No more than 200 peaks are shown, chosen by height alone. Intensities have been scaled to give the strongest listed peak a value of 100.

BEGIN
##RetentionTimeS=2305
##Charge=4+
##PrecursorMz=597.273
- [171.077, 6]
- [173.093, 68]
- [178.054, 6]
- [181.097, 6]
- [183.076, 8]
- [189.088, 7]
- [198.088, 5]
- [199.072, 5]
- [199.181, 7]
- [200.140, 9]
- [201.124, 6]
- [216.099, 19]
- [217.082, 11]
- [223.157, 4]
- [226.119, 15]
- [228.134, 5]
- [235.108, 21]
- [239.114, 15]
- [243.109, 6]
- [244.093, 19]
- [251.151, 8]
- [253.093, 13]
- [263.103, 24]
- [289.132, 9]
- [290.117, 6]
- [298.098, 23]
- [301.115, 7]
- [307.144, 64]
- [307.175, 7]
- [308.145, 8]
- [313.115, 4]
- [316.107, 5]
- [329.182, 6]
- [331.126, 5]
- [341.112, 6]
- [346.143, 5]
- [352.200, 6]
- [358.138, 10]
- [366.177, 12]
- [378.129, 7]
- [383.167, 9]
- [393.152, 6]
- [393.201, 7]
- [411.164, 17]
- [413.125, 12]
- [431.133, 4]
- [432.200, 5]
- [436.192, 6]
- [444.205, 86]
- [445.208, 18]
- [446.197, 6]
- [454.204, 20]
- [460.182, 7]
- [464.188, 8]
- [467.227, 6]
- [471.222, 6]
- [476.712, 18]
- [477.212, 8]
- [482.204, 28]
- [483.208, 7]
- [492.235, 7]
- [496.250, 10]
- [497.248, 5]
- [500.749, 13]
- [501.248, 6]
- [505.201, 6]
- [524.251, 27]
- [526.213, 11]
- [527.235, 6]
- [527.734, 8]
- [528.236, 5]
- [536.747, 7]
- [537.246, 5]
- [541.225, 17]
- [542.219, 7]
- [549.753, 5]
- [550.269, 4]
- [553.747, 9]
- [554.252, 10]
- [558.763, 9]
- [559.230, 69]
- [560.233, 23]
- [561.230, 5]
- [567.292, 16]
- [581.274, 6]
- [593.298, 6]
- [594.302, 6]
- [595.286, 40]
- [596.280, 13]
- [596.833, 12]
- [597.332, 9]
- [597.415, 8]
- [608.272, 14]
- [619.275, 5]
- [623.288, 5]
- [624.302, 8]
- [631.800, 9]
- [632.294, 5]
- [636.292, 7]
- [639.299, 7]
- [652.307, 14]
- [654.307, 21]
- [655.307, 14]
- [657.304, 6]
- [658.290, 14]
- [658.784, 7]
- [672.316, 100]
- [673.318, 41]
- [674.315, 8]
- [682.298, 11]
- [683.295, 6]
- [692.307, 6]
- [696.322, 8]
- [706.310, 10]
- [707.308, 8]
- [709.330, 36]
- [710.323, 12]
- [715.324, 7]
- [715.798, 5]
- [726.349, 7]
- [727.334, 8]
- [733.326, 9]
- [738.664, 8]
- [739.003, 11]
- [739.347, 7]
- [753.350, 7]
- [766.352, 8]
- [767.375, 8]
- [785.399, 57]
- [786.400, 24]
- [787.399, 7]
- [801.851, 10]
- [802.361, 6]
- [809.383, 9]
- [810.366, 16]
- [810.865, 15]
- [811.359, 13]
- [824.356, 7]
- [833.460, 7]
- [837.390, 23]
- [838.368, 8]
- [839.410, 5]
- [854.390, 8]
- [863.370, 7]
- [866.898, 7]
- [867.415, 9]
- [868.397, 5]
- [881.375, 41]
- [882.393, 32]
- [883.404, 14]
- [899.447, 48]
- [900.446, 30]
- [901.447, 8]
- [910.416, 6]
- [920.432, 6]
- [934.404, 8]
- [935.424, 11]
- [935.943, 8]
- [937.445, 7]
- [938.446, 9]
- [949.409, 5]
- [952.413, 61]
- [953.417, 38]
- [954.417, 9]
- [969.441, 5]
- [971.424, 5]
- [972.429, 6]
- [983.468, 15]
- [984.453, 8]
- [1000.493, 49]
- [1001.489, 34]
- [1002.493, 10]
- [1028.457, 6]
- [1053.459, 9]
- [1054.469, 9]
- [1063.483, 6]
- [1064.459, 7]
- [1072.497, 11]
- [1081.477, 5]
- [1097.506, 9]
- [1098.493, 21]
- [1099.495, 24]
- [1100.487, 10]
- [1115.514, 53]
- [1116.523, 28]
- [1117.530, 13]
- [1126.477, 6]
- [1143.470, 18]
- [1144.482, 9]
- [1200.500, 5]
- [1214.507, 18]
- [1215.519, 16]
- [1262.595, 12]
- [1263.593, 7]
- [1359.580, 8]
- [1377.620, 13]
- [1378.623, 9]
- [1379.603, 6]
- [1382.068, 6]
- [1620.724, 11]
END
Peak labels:
* 672.316 = y5
* 444.205 = y3
* 559.230 = y4
* 173.093 = b2
* 307.144 = y2
* 785.399 = y6
* 1115.514 = y9
* 1000.493 = y8
* 899.447 = y7
* 673.318 = y5 M+1
* 1001.489 = y8 M+1
* 900.446 = y7 M+1
* 1116.523 = y9 M+1
* 263.103 = DF internal
* 786.400 = y6 M+1
* 1099.495 = y9-NH3 M+1
* 560.233 = y4 M+1
* 298.098 = HC[+57.0215] internal
* 235.108 = DF-CO internal
* 654.307 = y5-H2O
* 1098.493 = y9-NH3
* 216.099 = TN internal
* 244.093 = QD internal
* 445.208 = y3 M+1
* 541.225 = y4-H2O
* 411.164 = GDTH internal
* 810.366 = y14++
* 983.468 = y8-NH3
* 810.865 = y14++ M+1
* 239.114 = TH internal
* 226.119 = b3-H2O
* 655.307 = y5-H2O M+1
* 253.093 = DH internal
* 1377.620 = y11
* 500.749 = y8++
* 1117.530 = y9 M+2
* 366.177 = LDH internal
* 1262.595 = y10
* 413.125 = DHC[+57.0215] internal
* 935.424 = y16++
* 739.003 = y20+++ M+1
* 217.082 = DT internal
* 526.213 = LDHC[+57.0215] internal
* 1002.493 = y8 M+2
* 554.252 = y20++++
* 801.851 = y14-NH3++
* 358.138 = GGQD internal
* 553.747 = b12-H2O++
* 1378.623 = y11 M+1
* 289.132 = y2-H2O
* 1097.506 = y9-H2O
* 631.800 = y10++
* 200.140 = NL-CO internal
* 1359.580 = y11-H2O
* 767.375 = b8
* 308.145 = y2 M+1
* 901.447 = y7 M+2
* 738.664 = y20+++
* 251.151 = HL internal
* 301.115 = GQD internal
* 866.898 = y15++
* 1263.593 = y10 M+1
* 636.292 = b13++
* 492.235 = y8-NH3++
* 393.201 = y6++
* 787.399 = y6 M+2
* 378.129 = DFD internal
* 189.088 = DT-CO internal
* 753.350 = y12++
* 290.117 = y2-NH3
* 329.182 = TNL internal
* 501.248 = y8++ M+1
* 243.109 = GGQ internal
* 1063.483 = y19-NH3++
* 352.200 = THL internal
* 467.227 = DTHL internal
* 549.753 = y9-NH3++
* 199.072 = DT-H2O internal
* 623.288 = y10-NH3++
* 198.088 = TN-H2O internal
* 228.134 = NL internal
* 331.126 = DTN internal
* 432.200 = b10-H2O++
* 223.157 = HL-CO internal
* 313.115 = DTN-H2O internal
Possible identities:
1. ATAGDTHLGGQDFDTNLLDHC[+57.0215]K (secure, 99%)
Calculated monoisotopic mass: 2385.0655 Da | Explained intensity: 56% | Bond coverage: 15 of 21 | Protein match: non-chaperonin molecular chaperone ATPase (FUG_LOCUS257980, A0A2H3GBU1) | Position in protein: 225-246 | Organism: Gibberella zeae | Observed mass: 2385.063 Da

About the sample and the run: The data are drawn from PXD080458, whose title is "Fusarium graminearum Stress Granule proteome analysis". Source organism: Fusarium graminearum. Sample conditions: extract: stress granule-enriched fraction. Cleavage enzyme: trypsin. The data come from Q Exactive.